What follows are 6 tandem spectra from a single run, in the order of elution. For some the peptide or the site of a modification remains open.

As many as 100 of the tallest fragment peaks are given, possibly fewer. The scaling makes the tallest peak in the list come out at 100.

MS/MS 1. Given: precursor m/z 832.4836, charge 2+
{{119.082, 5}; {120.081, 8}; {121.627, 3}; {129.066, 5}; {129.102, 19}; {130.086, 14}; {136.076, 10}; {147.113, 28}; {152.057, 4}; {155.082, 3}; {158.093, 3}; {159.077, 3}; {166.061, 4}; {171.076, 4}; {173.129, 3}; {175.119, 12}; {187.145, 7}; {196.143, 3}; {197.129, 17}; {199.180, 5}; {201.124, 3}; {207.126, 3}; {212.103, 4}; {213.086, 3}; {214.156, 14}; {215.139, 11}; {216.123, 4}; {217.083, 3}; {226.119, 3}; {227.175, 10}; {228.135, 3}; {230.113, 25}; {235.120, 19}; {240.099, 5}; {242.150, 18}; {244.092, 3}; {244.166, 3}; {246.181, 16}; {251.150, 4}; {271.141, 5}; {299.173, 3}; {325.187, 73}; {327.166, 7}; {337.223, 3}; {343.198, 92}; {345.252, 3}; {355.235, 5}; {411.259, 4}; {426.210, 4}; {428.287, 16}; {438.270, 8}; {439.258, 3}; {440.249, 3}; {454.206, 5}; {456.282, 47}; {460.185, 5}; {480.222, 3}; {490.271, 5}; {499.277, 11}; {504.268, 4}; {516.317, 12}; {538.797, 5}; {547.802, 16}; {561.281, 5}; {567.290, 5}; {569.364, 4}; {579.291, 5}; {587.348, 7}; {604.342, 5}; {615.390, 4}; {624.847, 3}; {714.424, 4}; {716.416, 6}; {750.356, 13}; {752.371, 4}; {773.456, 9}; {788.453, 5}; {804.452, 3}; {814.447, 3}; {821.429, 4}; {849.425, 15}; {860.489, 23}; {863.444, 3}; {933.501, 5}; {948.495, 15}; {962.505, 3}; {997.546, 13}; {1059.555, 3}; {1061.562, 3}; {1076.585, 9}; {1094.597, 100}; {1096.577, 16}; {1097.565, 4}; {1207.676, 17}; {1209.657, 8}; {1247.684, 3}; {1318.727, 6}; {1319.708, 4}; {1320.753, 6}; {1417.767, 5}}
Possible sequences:
* ITQILPHSGTVGNVVK isolated at M+1 | firm
What each peak is: 1094.60 = y11; 343.20 = b3; 325.19 = b3-H2O; 456.28 = b4; 147.11 = y1; 230.11 = int TQ; 860.49 = y9; 129.10 = y1-H2O; 235.12 = int PH; 242.15 = int QI; 197.13 = b2-H2O; 1207.68 = y12; 547.80 = y11^2+; 246.18 = y2; 428.29 = a4; 214.16 = int QI-CO; 130.09 = y1-NH3; 997.55 = y10; 516.32 = y5; 499.28 = y10^2+; 215.14 = b2; 227.18 = int IL; 1076.59 = y11-H2O; 773.46 = y8; 438.27 = b4-H2O; 187.15 = a2; 1318.73 = b13; 716.42 = y7; 1320.75 = y13; 538.80 = y11-H2O^2+; 579.29 = int PHSGTV; 271.14 = int VGN; 604.34 = y12^2+; 199.18 = int IL-CO; 490.27 = y10-H2O^2+; 355.24 = int QIL; 1417.77 = b14; 569.36 = b5; 615.39 = y6; 212.10 = int TQ-H2O; 345.25 = y3; 207.13 = int PH-CO; 201.12 = int TV; 173.13 = int TV-CO; 159.08 = int GT; 439.26 = b4-NH3; 480.22 = int PHSGT

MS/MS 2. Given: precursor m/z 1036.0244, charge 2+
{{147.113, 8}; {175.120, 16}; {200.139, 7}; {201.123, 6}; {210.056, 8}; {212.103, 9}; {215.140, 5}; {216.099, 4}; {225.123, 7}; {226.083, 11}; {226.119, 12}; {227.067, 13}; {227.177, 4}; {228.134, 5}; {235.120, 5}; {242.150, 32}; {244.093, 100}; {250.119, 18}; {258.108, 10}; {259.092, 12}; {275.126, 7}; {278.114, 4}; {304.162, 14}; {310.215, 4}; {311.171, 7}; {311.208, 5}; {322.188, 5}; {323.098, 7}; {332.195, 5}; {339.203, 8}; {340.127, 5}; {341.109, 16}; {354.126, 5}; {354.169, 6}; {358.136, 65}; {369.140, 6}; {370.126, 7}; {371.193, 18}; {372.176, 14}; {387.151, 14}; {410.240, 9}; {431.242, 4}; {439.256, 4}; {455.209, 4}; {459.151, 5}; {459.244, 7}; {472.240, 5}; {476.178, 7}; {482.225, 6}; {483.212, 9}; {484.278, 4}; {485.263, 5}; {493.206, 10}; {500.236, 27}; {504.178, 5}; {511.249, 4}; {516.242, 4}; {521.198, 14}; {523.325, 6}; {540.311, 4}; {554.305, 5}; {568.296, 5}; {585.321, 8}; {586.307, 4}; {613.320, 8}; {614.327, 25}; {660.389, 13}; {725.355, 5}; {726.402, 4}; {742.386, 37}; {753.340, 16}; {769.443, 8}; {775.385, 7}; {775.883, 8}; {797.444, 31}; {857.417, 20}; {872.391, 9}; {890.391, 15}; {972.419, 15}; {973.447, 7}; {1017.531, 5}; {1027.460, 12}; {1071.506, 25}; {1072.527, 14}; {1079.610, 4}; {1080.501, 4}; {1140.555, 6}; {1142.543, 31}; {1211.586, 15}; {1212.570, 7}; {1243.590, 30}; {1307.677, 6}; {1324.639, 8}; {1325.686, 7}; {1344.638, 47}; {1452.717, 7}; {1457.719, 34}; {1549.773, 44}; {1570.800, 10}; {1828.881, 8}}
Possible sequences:
* LQEEILTTAVDDQPENVR isolated at M+1 | firm
What each peak is: 1344.64 = y12; 742.39 = y6; 1457.72 = y13; 242.15 = b2; 1142.54 = y10; 1243.59 = y11; 500.24 = b4; 614.33 = y5; 1071.51 = y9; 857.42 = y7; 371.19 = b3; 175.12 = y1; 372.18 = int EEI; 387.15 = int QEE; 1570.80 = y14; 483.21 = b4-NH3; 613.32 = b5; 585.32 = a5; 1828.88 = y16; 225.12 = b2-NH3; 369.14 = int QEE-H2O; 354.17 = b3-NH3; 482.23 = b4-H2O; 725.36 = y6-NH3; 472.24 = a4; 485.26 = int EEIL; 726.40 = b6

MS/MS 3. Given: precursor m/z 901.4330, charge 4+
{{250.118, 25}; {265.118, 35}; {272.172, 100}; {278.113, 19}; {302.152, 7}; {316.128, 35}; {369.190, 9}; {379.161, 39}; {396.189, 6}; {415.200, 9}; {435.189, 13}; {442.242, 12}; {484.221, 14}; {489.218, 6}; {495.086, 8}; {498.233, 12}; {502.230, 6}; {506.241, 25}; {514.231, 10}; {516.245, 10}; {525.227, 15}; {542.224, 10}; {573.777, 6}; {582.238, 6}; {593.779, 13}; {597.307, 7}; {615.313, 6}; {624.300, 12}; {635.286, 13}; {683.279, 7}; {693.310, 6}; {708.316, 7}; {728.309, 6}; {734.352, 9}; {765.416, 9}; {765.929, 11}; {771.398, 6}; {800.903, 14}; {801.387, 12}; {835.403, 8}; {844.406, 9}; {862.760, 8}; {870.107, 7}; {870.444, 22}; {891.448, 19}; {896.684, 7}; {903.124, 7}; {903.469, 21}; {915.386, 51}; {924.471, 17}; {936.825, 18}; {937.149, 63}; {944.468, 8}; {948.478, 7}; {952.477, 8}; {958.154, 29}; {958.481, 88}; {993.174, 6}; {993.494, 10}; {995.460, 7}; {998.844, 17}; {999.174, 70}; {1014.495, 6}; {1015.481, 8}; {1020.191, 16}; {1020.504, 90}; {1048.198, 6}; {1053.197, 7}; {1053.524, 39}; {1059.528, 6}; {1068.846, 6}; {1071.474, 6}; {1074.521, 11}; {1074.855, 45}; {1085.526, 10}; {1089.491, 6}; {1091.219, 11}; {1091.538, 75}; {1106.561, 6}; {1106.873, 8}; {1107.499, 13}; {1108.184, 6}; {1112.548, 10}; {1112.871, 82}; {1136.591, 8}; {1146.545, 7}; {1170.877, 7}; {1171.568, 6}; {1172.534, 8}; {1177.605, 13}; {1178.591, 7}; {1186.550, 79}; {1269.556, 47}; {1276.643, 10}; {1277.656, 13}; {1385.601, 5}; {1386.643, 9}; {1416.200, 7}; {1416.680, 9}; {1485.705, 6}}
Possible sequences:
* TYNYWTVSSRPENN[Deamidated]ENDRVVVQLTVEPM[Oxidation]SR isolated at M+2 | speculative
* TYNYWTVSSRPEN[Deamidated]NENDRVVVQLTVEPM[Oxidation]SR isolated at M+2 | speculative
* TYNYWTVSSRPENNEN[Deamidated]DRVVVQLTVEPM[Oxidation]SR isolated at M+2 | speculative
* TYNYWTVSSRPENNENDRVVVQ[Deamidated]LTVEPM[Oxidation]SR isolated at M+2 | speculative
What each peak is for the leading candidate: 1020.50 = y26^3+; 958.48 = y25^3+; 1112.87 = y28^3+; 1074.86 = y27^3+; 379.16 = b3; 265.12 = b2; 506.24 = y4; 635.29 = y5; 442.24 = y4-CH4SO; 514.23 = a4; 542.22 = b4; 993.49 = y17-NH3^2+; 734.35 = y6; 765.42 = y13^2+; 944.47 = y16^2+; 862.76 = y22^3+; 835.40 = y7; 896.68 = precursor-NH3^4+; 948.48 = y8; 728.31 = b5; 771.40 = y7-CH4SO; 1059.53 = y9-NH3; 489.22 = y4-NH3

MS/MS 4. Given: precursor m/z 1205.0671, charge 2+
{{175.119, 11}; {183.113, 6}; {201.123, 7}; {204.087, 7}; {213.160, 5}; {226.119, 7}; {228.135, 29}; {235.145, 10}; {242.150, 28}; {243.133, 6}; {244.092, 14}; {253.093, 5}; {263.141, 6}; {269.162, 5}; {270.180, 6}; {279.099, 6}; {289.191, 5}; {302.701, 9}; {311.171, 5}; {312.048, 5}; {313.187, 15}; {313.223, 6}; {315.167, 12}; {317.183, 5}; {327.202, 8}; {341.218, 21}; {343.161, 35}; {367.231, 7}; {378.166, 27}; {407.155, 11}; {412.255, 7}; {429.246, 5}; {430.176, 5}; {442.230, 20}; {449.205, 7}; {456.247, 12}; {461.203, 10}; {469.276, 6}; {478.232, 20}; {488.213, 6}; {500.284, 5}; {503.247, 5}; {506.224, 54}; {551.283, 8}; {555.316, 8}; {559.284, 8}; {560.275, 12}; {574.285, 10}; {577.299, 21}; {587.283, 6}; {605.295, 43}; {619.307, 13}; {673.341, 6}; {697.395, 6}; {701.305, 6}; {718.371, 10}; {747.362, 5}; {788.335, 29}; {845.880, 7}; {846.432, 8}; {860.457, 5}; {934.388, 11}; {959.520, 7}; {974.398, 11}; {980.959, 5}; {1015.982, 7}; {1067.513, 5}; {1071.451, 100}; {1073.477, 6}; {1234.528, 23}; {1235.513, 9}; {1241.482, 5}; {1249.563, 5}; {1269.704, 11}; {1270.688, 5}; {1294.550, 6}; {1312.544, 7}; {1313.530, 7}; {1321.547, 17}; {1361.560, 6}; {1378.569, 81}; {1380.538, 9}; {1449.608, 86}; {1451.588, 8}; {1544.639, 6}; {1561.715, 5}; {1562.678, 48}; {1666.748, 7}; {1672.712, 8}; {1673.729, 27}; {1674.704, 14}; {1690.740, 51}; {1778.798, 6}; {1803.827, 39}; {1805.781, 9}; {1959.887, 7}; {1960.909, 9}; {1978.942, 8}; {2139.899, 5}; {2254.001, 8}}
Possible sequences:
* VYDAGVIQ[Deamidated]LAGSYPGESRDC[Carbamidomethyl]IH isolated at M+1 | fair
What each peak is: 506.22 = b5; 1690.74 = y15; 605.30 = b6; 1803.83 = y16; 343.16 = int DAGV; 228.14 = int AGV; 242.15 = int LAG; 1673.73 = y15-NH3; 378.17 = b3; 341.22 = int AGVI; 577.30 = a6; 478.23 = a5; 244.09 = int DAG; 407.16 = int YDAG; 718.37 = b7; 235.15 = a2; 1672.71 = y15-H2O; 845.88 = y15^2+; 449.21 = b4; 1015.98 = y19^2+; 1959.89 = y18; 587.28 = b6-H2O; 1073.48 = y20^2+; 263.14 = b2; 270.18 = int GVI; 488.21 = b5-H2O; 269.16 = y2; 1561.72 = y14

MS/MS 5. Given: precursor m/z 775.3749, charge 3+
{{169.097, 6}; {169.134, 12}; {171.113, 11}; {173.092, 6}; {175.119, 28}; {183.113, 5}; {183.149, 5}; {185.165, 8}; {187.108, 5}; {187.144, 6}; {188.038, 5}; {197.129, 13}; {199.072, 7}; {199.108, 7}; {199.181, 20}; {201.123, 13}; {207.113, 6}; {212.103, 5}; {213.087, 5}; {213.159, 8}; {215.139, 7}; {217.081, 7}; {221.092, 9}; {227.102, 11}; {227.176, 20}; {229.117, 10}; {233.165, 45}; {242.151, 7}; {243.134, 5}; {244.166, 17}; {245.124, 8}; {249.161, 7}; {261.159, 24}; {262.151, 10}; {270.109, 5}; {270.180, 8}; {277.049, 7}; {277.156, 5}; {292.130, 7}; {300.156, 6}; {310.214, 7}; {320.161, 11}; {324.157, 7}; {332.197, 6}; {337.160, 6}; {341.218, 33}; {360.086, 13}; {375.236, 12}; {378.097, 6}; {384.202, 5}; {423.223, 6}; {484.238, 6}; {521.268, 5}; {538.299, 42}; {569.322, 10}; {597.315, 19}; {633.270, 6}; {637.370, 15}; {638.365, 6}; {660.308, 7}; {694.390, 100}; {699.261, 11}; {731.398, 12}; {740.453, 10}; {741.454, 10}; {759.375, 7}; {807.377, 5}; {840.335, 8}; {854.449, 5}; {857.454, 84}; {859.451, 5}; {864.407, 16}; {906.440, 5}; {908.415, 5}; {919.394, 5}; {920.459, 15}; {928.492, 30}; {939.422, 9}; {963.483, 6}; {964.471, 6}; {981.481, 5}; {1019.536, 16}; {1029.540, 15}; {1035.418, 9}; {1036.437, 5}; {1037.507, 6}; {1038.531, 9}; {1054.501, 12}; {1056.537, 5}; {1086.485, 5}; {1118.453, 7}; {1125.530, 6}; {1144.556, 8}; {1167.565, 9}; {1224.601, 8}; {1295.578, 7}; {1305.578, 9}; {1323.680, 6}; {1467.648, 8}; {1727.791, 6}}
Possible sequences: none found

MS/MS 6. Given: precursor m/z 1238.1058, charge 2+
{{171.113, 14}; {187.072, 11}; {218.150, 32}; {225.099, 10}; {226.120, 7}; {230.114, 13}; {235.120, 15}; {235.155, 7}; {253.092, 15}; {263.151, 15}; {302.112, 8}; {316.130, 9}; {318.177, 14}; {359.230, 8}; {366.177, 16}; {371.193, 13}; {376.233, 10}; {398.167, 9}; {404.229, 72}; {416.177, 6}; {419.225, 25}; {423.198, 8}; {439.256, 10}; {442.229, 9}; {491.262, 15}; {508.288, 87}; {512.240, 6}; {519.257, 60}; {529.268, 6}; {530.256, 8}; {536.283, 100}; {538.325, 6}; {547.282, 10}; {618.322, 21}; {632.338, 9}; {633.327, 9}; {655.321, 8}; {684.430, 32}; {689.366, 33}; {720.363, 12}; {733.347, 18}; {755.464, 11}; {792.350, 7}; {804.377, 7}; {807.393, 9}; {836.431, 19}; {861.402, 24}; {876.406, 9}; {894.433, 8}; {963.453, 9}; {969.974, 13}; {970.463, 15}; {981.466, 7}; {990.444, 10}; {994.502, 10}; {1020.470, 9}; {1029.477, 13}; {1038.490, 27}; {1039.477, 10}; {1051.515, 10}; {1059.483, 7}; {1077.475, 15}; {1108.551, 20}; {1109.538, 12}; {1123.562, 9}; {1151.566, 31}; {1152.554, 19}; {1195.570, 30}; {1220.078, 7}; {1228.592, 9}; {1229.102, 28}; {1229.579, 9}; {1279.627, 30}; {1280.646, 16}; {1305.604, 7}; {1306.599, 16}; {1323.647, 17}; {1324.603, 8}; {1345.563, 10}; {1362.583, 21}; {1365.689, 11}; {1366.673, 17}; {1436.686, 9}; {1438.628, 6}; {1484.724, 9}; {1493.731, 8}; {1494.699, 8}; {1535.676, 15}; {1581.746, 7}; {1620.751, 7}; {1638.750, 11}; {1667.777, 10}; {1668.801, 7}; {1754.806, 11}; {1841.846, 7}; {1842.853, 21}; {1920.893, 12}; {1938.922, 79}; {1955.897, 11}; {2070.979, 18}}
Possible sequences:
* GILDHPSSSSGIQSGGGTFGIDWAK isolated at M+1 | firm
What each peak is: 536.28 = b5; 508.29 = a5; 1938.92 = y20; 404.23 = y3; 519.26 = y4; 689.37 = y6; 218.15 = y2; 1151.57 = b12; 1195.57 = y12; 1279.63 = b13; 1229.10 = precursor-NH3^2+; 1038.49 = b11; 1842.85 = b20; 1108.55 = y11; 836.43 = y7; 1152.55 = y23^2+; 2070.98 = b22; 1366.67 = b14; 1323.65 = y13; 1306.60 = y13-NH3; 366.18 = int LDH; 235.12 = int HP; 253.09 = int DH; 171.11 = b2; 969.97 = y20^2+; 1029.48 = y21-H2O^2+; 720.36 = b7; 1920.89 = y20-H2O; 1638.75 = b18; 1754.81 = y18; 994.50 = y9; 1051.52 = y10; 1667.78 = y17; 225.10 = int DH-CO; 1228.59 = precursor-H2O^2+; 807.39 = b8; 1020.47 = b11-H2O; 632.34 = y5; 876.41 = b9-H2O; 633.33 = b6; 963.45 = b10-H2O; 1493.73 = y15; 894.43 = b9; 302.11 = int DW; 981.47 = b10; 1620.75 = b18-H2O; 1841.85 = y19; 1305.60 = y13-H2O

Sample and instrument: Organisms in this study: Caenorhabditis elegans and Homo sapiens. The protease here was trypsin. Spectra from Q Exactive HF, fragmentation method HCD.